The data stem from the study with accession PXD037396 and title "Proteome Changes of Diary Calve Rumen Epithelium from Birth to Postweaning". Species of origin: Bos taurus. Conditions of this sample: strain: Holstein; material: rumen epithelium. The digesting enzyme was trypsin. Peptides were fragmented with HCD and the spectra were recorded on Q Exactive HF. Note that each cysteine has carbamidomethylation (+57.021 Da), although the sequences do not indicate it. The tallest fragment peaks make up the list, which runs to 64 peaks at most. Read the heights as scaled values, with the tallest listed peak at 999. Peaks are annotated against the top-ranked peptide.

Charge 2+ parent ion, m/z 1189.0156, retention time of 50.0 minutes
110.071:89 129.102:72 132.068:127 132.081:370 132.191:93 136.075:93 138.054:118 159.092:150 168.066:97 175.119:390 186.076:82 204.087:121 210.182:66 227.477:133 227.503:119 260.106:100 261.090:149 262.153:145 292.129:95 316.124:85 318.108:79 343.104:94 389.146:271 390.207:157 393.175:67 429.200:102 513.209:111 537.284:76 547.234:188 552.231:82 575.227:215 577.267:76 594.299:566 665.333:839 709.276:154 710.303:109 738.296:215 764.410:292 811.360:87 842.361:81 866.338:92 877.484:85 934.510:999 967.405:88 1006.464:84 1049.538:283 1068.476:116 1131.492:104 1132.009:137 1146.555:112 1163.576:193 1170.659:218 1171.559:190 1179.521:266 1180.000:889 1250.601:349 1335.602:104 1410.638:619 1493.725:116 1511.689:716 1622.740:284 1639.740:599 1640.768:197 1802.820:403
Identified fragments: {"y(1)": 175.119, "y(2)": 262.153, "y(3)": 390.207, "y(4)": 537.284, "y(5)": 594.299, "y(6)": 665.333, "y(7)": 764.410, "y(8)": 877.484, "y(9)": 934.510, "y(10)": 1049.538, "y(11)": 1163.576, "y(12)": 1250.601, "y(13)": 1410.638, "y(14)": 1511.689, "y(15)": 1639.740, "y(16)": 1802.820, "b(3)": 260.106, "b(4)": 389.146, "b(5)": 575.227, "b(6)": 738.296, "b(7)": 866.338, "b(8)": 967.405, "y(5)-NH3": 577.267, "y(11)-NH3": 1146.555, "y(15)-NH3": 1622.740, "y(15)-H2O++": 811.360, "a(5)": 547.234, "precursor-H2O++": 1180.000, "internal-ME": 261.090, "internal-YQ": 292.129, "internal-YQT": 393.175, "Y immonium": 136.075, "W immonium": 159.092}
Matches:
1. AGMEWYQTCSNN[Deamidated]GLVAGFQSR (99%)
Chemical formula: C101H149N29O34S2; Calculated mass: 2376.0263 Da; Matched intensity: 72%; Backbone bonds with an ion: 18 of 20; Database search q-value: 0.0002; Protein's organism: Bos taurus; Measured neutral mass: 2376.017 Da